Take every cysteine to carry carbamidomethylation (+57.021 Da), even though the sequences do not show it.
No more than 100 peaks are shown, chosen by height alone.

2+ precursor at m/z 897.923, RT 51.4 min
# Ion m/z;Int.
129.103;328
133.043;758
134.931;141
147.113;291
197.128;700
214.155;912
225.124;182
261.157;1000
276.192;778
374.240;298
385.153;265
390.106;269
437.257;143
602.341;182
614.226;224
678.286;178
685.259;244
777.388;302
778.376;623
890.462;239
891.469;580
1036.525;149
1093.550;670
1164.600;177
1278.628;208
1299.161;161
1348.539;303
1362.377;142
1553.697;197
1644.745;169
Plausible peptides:
#1 QLCDNAGFDATDILNK [almost certain, 99%]
Modified residues: only the fixed ones
Formula: C75H119N21O28S
Calculated mass: 1793.8254 Da
Share of listed intensity explained: 59%
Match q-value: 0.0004
Source protein: T-complex protein 1 subunit eta (SMACR_06061, A0A8S8ZLD2)
Position in protein: 451-466
Observed mass: 1793.831 Da
Order taken from the database: Q1-L2, C3-D4, F8-T11, D12-I13
Peaks accounted for: y2 261.157; a2 214.155; Imm-C(cam) 133.043; y10 1093.550; y1-H2O 129.103; y3 374.240; y1 147.113; internal CDN 390.106; b3-NH3 385.153; b6-NH3 685.259; b5-NH3 614.226; y12 1278.628; y14 1553.697; b2-NH3 225.124; y5 602.341; y11 1164.600; y9 1036.525

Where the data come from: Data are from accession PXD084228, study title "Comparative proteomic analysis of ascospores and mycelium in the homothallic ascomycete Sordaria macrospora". Sampled organism(s): Sordaria macrospora. Digestion of the proteins employed trypsin. Setup: Q Exactive HF, HCD.